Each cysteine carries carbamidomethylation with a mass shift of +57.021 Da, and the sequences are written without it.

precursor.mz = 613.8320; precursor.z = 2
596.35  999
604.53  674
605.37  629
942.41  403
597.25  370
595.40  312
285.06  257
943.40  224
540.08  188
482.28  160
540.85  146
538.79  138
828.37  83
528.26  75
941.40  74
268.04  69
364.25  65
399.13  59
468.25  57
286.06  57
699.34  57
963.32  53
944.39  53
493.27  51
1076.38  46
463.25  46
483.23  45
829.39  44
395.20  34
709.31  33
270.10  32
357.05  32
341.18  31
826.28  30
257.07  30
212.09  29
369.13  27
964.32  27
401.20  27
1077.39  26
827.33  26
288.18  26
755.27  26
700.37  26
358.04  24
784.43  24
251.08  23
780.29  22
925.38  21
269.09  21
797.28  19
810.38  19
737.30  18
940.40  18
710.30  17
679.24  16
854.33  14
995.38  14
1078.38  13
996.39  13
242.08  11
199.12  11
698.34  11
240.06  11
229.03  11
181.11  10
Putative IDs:
1. FHNELNAHIK(+4.03) | very strong, 99%
PTMs: a SILAC label on K10 | Elemental formula: C55H79[2H]4N17O15 | Share of listed intensity explained: 44% | Bond coverage: 8 of 9 | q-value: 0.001
Identified fragments: 257.07 [a2] | 268.04 [b2-NH3] | 285.06 [b2] | 399.13 [b3] | 401.20 [y3] | 482.28 [b8^2+] | 528.26 [b4] | 538.79 [b9^2+] | 540.08 [y9^2+] | 604.53 [precursor-H2O^2+] | 699.34 [y6] | 700.37 [y6 M+1] | 755.27 [b6] | 810.38 [y7-H2O] | 826.28 [b7] | 828.37 [y7] | 829.39 [y7 M+1] | 925.38 [y8-NH3] | 942.41 [y8] | 943.40 [y8 M+1] | 963.32 [b8] | 964.32 [b8 M+1] | 1076.38 [b9] | 1077.39 [b9 M+1]

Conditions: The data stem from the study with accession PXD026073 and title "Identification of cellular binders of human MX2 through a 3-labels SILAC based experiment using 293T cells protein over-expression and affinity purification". This sample is of Homo sapiens origin. The study searches for cellular proteins that bind the interferon-induced antiviral protein MX2 in human 293T cells. Tagged MX2, MX1, the MX2 R11-13A mutant, GFP or GFP fused to the MX2 amino-terminal domain, or empty vector were over-expressed in cells labelled by 3-plex SILAC, affinity purified, pooled and compared by binding protein ratios. The digestion used trypsin. Acquisition instrument: LTQ Orbitrap Velos. Low-resolution MS/MS; allow 0.5 m/z on fragment masses.